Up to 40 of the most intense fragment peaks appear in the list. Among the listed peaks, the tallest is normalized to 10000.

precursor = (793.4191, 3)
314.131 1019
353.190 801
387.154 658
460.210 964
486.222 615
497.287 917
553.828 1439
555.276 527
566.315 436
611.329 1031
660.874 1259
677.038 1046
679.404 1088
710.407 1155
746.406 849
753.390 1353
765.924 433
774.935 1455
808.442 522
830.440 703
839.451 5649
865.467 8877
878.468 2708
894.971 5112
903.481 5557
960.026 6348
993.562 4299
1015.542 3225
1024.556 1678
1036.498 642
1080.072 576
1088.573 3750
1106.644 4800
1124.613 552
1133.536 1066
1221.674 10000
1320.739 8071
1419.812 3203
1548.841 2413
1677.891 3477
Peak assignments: 566.32 -> y4; 679.40 -> y5 +L; 808.44 -> y6 +E; 865.47 -> y7 +G; 993.56 -> y8 +K; 497.29 -> y8 2+; 1106.64 -> y9 +L; 553.83 -> y9 2+; 1221.67 -> y10 +D; 1320.74 -> y11 +V; 660.87 -> y11 2+; 1419.81 -> y12 +V; 710.41 -> y12 2+; 1548.84 -> y13 +E; 774.94 -> y13 2+; 1677.89 -> y14 +E; 839.45 -> y14 2+; 903.48 -> y15 2+ +Q; 960.03 -> y16 2+ +L; 1088.57 -> y18 2+ +EQ; 460.21 -> b4; 765.92 -> y13-H2O 2+; 830.44 -> y14-H2O 2+; 894.97 -> y15-NH3 2+; 1015.54 -> y17-NH3 2+; 1080.07 -> y18-NH3 2+; 555.28 -> b5-H2O; 387.15 -> int. QEE; 486.22 -> int. QEEV
Peptide call: TTEQLQEEVVDLKGELFMLR
Posterior probability: 99%
Chemical formula: C104H172N26O35S
Monoisotopic mass: 2377.2199 Da
Explained intensity: 87%
Bonds covered: 14 of 19
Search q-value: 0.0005
Residues the ladder does not order: E3-Q4, F17-R20

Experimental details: The sample under study is from Arabidopsis thaliana. Recorded for this sample: strain: Col-0; time: 2.5 weeks growth; medium: soil, 16 hour photoperiod. The proteins had been digested by trypsin. Which instrument? Q Exactive.